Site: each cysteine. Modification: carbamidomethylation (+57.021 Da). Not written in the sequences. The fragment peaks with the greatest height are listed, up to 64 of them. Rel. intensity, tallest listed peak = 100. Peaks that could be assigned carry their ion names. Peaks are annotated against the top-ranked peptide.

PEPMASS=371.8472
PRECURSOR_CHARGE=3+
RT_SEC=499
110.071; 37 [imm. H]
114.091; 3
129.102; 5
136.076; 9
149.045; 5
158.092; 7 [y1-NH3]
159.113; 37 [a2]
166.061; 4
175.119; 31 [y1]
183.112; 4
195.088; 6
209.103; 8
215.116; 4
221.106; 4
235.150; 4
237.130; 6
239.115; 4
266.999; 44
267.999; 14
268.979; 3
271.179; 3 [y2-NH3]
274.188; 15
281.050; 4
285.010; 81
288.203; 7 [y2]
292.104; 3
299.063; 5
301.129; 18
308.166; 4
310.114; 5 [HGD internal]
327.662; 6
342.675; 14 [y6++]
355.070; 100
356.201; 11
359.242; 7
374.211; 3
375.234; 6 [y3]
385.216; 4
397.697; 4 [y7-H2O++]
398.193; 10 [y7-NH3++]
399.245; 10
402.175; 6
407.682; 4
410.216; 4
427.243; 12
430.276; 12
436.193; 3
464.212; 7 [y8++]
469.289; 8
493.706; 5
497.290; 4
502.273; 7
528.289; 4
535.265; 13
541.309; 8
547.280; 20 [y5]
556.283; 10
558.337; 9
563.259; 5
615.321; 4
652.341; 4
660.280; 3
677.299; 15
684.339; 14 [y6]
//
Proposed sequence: SVDQHGDSLR
Probability correct: 99%
Mods: none | Molecular formula: C44H72N16O18 | Mass error: -1.1 ppm | Backbone bonds with an ion: 6 of 9 | Protein: KRT4 protein (KRT4, A4IFP2) | Position in protein: 350-359 | Protein's organism: Bos taurus | Observed mass: 1112.520 Da | Peptide ends: one end was not made by the enzyme

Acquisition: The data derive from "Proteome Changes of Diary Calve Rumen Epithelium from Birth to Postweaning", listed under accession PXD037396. The sample was taken from Bos taurus. Recorded for this sample: strain: Holstein; material: rumen epithelium. The protease used was trypsin. The mass spectrometer used was Q Exactive HF, with HCD as the fragmentation method.